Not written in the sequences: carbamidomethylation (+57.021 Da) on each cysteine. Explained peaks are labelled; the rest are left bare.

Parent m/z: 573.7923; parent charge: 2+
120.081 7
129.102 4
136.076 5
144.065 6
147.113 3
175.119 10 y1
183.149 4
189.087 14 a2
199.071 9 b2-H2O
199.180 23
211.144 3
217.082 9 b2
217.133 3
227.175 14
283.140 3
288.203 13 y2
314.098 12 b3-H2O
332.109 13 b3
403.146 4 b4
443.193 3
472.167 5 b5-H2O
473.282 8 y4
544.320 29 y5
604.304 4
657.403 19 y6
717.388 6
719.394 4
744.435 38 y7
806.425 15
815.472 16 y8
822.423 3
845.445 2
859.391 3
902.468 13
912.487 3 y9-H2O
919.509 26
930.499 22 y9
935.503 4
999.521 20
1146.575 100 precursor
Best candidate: DTDASIANALR
Match confidence: 99%
Monoisotopic mass: 1145.5677 Da
Precursor mass error: +2.1 ppm
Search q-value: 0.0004
Order not shown by the fragments: D1-T2, N8-A9

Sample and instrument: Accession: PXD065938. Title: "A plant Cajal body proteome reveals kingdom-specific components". Derived from Nicotiana benthamiana. Sample details: material: leaf nuclear fractions and isolated Cajal bodies; extract: fluorescence-activated sorted nuclei and particles, crosslink reversed; method: label-free, Orbitrap Exploris 480, top20 HCD; pooled peak list. The digesting enzyme was trypsin. Where isotope peaks gave a fragment's charge, it was converted to its singly charged m/z.